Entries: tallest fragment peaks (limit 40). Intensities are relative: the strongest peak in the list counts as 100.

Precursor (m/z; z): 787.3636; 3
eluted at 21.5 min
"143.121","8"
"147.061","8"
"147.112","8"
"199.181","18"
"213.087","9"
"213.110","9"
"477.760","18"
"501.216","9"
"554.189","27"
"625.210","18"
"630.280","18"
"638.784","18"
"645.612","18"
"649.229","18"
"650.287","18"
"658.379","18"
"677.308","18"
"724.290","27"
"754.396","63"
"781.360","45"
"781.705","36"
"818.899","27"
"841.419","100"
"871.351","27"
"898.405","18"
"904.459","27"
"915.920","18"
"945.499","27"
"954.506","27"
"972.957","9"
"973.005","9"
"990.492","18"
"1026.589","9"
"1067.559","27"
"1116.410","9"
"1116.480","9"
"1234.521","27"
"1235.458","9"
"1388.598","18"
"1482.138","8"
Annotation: 754.396 y6, 841.419 y7, 954.506 y8, 477.760 y8++, 818.899 y14++, 554.189 b5, 625.210 b6, 724.290 b7, 871.351 b8, 1234.521 b11, 1388.598 b13-H2O, 781.360 p-H2O+++
Assignment: EGDDHAVFFDTTALSNSSYKR (high)
Mods: none
Bond coverage: 8 of 20
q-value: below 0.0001
Observed mass: 2359.069 Da
Residues whose order the peaks leave open: E1-H5, F9-T11, T12-A13, N16-R21

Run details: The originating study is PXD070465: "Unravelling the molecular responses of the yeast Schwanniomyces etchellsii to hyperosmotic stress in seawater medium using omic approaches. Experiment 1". The sample: organism: Schwanniomyces etchellsii; strain: CECT 11406; material: yeast cells. Digestion: trypsin. Spectra from TripleTOF 6600+.